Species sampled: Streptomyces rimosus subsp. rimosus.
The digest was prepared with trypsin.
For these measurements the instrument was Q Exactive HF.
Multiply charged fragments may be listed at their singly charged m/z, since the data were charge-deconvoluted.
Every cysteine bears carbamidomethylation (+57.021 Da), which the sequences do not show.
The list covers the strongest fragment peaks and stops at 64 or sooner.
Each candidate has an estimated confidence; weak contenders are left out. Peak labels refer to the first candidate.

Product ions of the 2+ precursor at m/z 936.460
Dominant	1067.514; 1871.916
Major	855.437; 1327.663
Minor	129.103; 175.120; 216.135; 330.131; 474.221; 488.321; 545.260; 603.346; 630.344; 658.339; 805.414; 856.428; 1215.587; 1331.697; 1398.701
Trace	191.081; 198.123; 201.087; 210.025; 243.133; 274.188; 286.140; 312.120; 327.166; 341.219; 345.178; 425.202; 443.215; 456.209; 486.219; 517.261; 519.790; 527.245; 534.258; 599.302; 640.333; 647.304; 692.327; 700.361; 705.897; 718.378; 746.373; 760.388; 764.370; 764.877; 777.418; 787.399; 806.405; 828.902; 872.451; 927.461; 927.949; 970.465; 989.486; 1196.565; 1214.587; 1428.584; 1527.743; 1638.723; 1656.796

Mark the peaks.
y1 +R = 175.120; y2 +V = 274.188; y4 +TL = 488.321; y5 +D = 603.346; y6 +D = 718.378; y7 +H = 855.437; y8 +D = 970.465; y9 +P = 1067.514; y9(2+) = 534.258; y10 +F = 1214.587; y11 +I = 1327.663; y12 +A = 1398.701; y13 +E = 1527.743; y13(2+) = 764.370; y14 +E = 1656.796; y14(2+) = 828.902; b2 +SK = 216.135; b3 +E = 345.178; b4 +E = 474.221; b5 +A = 545.260; b6 +I = 658.339; b7 +F = 805.414; y6-H2O = 700.361; y10-H2O = 1196.565; b2-H2O = 198.123; b3-H2O = 327.166; b4-H2O = 456.209; b5-H2O = 527.245; b6-H2O = 640.333; b7-H2O = 787.399; a5 = 517.261; a6 = 630.344; a7 = 777.418; parent-H2O(2+) = 927.461; parent-NH3(2+) = 927.949; parent = 1871.916; int EA = 201.087; int EEA-H2O = 312.120; int EEA = 330.131; int EEAI = 443.215; y13(2+)+i = 764.877

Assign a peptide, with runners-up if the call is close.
{"SKEEAIFPDHDDTLVR": 0.99}